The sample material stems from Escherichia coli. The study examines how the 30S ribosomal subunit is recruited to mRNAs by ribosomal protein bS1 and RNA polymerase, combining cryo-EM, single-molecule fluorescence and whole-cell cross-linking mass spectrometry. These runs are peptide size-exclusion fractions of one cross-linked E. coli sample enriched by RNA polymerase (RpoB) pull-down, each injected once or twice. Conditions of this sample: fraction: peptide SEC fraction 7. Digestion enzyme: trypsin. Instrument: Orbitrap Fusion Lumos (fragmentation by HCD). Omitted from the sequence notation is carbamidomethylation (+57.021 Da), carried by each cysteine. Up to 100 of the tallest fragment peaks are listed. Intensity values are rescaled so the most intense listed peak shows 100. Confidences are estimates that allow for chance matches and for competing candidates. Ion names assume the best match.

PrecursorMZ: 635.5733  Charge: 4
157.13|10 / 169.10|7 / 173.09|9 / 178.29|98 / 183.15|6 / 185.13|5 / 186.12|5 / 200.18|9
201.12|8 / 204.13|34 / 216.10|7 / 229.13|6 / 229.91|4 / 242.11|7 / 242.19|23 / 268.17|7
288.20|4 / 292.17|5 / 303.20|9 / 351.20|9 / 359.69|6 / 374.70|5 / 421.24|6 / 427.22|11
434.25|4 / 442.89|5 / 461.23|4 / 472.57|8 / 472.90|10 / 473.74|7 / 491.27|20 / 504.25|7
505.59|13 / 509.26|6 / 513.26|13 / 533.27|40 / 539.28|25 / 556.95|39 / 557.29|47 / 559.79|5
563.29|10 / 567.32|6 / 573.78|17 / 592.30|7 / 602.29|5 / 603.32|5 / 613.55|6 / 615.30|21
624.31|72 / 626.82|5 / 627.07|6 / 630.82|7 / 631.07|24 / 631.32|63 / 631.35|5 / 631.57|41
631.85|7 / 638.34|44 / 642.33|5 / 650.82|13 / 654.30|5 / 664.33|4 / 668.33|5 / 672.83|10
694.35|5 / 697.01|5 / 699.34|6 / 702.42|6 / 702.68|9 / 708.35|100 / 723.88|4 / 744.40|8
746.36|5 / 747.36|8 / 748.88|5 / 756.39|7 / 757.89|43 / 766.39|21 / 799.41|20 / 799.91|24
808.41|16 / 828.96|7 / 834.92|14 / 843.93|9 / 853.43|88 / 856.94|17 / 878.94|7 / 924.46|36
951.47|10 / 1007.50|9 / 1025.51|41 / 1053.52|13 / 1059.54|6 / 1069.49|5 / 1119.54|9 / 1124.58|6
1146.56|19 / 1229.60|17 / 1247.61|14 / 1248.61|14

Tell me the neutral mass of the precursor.
2538.264 Da, found by subtracting 1.00728 from the m/z and multiplying the difference by 4.

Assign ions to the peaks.
- 204.13: y2+ +GK
- 303.20: y3+ +V
- 434.25: y4+ +M
- 491.27: y5+ +G
- 638.34: y6+ +F
- 766.39: y7+ +Q
- 853.43: y8+ +S
- 427.22: y8++
- 924.46: y9+ +A
- 1025.51: y10+ +T
- 513.26: y10++
- 1124.58: y11+ +V
- 185.13: b2+ +AL
- 359.69: b7++
- 473.74: b9++ +ID
- 509.26: b10++ +A
- 1146.56: b11+ +E
- 573.78: b11++
- 1247.61: b12+ +T
- 624.31: b12++
- 672.83: b13++ +P
- 708.35: b14++ +A
- 472.57: b14+++
- 757.89: b15++ +V
- 505.59: b15+++
- 808.41: b16++ +T
- 539.28: b16+++
- 843.93: b17++ +A
- 951.47: b19++ +SQ
- 1053.52: b21++ +FG
- 702.68: b21+++
- 746.36: b22+++ +M
- 186.12: y2-H2O+
- 1007.50: y10-H2O+
- 504.25: y10-H2O++
- 1229.60: b12-H2O+
- 615.30: b12-H2O++
- 699.34: b14-H2O++
- 748.88: b15-H2O++
- 799.41: b16-H2O++
- 834.92: b17-H2O++
- 157.13: a2+
- 631.07: precursor-H2O++++
- 169.10: internal-PA
- 173.09: internal-TA
- 201.12: internal-SI
- 216.10: internal-SQ
- 268.17: internal-PAV
- 472.90: b14+++ iso1
- 631.32: precursor-H2O++++ iso1
- 631.57: precursor-H2O++++ iso2
- 799.91: b16-H2O++ iso1
- 1248.61: b12+ iso1

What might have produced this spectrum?
ALAHTHSIDAETPAVTASQFGMVGK
Est. probability: 99%

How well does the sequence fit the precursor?
Error in ppm: +4.1 (calculated m/z 635.5707).

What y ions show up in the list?
y2, y3, y4, y5, y6, y7, y8, y9, y10 and y11.

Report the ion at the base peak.
At m/z 708.35: b14++, corresponding to the first 14 residues (ALAHTHSIDAETPA), charge 2+.